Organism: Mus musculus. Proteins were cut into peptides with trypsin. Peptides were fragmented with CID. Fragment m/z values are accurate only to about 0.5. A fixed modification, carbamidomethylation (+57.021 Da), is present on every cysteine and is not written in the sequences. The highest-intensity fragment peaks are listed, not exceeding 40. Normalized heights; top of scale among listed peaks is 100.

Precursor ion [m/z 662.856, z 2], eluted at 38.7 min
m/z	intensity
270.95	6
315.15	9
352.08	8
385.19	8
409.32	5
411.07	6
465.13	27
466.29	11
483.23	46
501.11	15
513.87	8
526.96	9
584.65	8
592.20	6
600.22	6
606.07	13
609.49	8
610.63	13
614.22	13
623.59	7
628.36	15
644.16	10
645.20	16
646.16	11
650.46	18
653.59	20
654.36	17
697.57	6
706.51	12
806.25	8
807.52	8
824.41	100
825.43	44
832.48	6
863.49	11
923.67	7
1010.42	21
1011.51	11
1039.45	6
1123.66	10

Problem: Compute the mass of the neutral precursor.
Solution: The m/z less the proton mass (1.00728), all multiplied by 2, is 1323.697 Da.

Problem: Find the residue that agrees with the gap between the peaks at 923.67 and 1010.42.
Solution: A gap of 86.75 fits serine (S), residue mass 87.03.

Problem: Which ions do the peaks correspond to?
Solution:
  824.41 y(8)+
  483.23 b(5)-H2O+
  825.43 y(8)+ iso1
  1010.42 y(10)+
  653.59 parent-H2O++
  501.11 b(5)+
  614.22 y(6)+
  606.07 y(12)++
  1011.51 y(10)+ iso1
  1123.66 y(11)+
  315.15 b(3)+
  385.19 b(4)-NH3+
  807.52 y(8)-NH3+
  923.67 y(9)+
  1039.45 b(11)-H2O+

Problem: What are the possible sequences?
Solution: NSISVPIASTSDK[Label:13C(6)]
Certainty: secure, 99%
Next best: none in contention